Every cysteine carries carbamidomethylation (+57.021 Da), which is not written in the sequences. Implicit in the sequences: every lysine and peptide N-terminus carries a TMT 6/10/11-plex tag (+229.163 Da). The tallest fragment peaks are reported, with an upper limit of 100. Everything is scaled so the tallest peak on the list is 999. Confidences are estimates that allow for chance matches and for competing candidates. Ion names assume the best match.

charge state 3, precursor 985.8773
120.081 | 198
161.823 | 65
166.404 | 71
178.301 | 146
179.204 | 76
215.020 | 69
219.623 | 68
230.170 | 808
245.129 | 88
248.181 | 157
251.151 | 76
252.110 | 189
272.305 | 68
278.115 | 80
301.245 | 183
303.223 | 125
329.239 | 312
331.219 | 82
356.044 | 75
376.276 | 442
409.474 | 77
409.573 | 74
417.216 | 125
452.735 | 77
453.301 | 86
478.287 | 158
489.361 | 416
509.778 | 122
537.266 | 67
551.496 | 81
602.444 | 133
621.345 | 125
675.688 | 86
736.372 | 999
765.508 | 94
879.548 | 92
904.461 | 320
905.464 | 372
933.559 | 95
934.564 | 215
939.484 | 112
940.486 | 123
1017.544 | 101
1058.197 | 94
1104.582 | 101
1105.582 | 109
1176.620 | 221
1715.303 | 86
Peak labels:
376.276	y1
489.361	y2
602.444	y3
765.508	y4
879.548	y5
329.239	b1
621.345	b3
736.372	b4
904.461	b6
1017.544	b7
1104.582	b8
301.245	a1
251.151	int. LH
252.110	int. HN
278.115	int. NY
120.081	imm(F)
230.170	intact tag
1105.582	b8+i
Putative peptide: VYEDPALSAIFLHNNYNYILK
Certainty: secure
Modified residues: only the fixed ones
Theoretical neutral mass: 2954.5948 Da
Measured neutral mass: 2954.610 Da

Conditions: Species sampled: Mus musculus. The sample: material: spinal cord, Triton X-100 insoluble fraction; extract: 0.5% Triton X-100 insoluble fraction. The proteins had been digested by trypsin. The measurements were made on Orbitrap Fusion Lumos.